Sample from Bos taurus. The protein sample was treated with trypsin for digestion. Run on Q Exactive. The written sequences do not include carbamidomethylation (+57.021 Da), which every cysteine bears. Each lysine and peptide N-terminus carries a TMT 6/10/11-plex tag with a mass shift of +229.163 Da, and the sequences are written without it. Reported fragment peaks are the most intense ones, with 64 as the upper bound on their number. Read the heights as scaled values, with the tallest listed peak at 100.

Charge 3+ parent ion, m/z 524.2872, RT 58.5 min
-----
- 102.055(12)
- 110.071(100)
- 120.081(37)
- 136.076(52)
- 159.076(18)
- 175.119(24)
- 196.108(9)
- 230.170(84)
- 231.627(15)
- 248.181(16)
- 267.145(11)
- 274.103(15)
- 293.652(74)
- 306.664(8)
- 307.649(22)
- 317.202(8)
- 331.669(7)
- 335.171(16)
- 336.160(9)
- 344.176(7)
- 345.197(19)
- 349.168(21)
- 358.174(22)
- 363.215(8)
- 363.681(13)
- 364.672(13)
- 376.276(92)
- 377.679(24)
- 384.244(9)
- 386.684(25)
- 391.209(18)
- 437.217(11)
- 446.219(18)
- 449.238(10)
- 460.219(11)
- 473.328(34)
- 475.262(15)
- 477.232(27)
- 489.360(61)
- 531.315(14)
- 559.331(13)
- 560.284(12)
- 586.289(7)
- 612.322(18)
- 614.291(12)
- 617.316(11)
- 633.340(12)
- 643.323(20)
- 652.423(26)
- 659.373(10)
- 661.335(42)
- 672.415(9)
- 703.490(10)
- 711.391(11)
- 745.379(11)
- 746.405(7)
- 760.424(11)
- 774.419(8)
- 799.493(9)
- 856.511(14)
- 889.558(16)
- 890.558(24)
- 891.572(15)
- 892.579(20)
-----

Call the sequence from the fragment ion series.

The precursor m/z of 524.2872 at charge 3+ translates to a neutral mass of 1569.840 Da.

y ions in order from the C-terminus, measured from water plus a proton (19.018):
y1 376.276: +357.258 = K(+229.16)
y2 489.360: +113.084 = L/I
y3 652.423: +163.063 = Y
y4 799.493: +147.070 = F
y5 856.511: +57.018 = G
Subtract the last y ion from the whole peptide (MH+): 714.34 = residues left unassigned

Reading the b ions from the N-terminus, with a proton (1.007) as the start:
b1 317.202: +316.195 = S with the terminal +229.16
b2 477.232: +160.030 = C(+57.02)
b3 614.291: +137.059 = H

Across the two ladders, b 614.291 to the complement of y 856.511: 101.05 = T

Sequence matched: SCHTGFYLK (theoretical mass 1569.838 Da). The ladders do not distinguish L from I.

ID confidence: almost certain
Peak labels: y1+ at 376.276, y2+ at 489.360, y3+ at 652.423, y4+ at 799.493, y5+ at 856.511, b1+ at 317.202, b2+ at 477.232, b3+ at 614.291, b3++ at 307.649, b4++ at 358.174, b5++ at 386.684, b6++ at 460.219, b4-H2O++ at 349.168, b5-H2O++ at 377.679, a2+ at 449.238, int. TG at 159.076, imm(H) at 110.071, imm(F) at 120.081, imm(Y) at 136.076, intact tag at 230.170